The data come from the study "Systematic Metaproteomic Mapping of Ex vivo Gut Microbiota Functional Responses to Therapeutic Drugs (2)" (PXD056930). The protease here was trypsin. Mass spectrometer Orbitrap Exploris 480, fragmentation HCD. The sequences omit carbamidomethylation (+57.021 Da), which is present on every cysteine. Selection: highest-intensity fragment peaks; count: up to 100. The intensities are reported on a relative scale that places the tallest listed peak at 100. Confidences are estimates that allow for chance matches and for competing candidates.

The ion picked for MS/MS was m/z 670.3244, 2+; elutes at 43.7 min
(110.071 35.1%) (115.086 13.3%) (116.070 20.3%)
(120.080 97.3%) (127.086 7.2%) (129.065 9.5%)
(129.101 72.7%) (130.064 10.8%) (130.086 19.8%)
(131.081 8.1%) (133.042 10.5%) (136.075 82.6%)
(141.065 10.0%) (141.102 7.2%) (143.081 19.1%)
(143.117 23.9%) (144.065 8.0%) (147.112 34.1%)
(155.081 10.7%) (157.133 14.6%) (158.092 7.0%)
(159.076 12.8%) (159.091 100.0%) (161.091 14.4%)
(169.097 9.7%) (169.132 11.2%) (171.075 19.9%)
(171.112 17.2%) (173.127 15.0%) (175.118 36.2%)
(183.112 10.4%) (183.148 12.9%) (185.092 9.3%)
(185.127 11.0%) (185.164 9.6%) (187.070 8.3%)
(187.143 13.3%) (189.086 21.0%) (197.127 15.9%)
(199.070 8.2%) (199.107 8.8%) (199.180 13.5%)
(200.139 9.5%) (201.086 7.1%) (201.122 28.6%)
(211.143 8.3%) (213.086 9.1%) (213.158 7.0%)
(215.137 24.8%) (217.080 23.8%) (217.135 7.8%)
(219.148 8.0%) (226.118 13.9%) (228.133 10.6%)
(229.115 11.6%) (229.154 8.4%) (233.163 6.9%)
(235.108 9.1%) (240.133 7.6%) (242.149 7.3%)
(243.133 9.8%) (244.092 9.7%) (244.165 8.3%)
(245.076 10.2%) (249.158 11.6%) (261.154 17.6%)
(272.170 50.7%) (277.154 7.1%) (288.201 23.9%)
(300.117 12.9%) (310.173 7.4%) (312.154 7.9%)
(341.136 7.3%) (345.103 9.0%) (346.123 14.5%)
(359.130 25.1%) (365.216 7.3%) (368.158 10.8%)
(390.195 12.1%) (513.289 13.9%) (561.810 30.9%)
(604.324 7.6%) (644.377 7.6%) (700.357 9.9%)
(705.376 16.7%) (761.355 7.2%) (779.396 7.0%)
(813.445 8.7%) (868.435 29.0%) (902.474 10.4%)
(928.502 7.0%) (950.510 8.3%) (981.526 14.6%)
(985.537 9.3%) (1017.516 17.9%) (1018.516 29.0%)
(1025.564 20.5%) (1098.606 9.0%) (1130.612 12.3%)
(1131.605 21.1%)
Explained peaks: {"147.112": "y1", "261.154": "y3", "390.195": "y4", "604.324": "y6", "705.376": "y7", "868.435": "y8", "981.526": "y9", "359.130": "b3", "129.101": "y1-H2O", "130.086": "y1-NH3", "244.092": "int. EGG", "136.075": "Imm-Y", "159.091": "Imm-W"}
Proposed peptide: DGWLYTTLEGGK
Confidence in the match: 90%
Precursor error: -8.5 ppm | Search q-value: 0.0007 | Observed mass: 1338.634 Da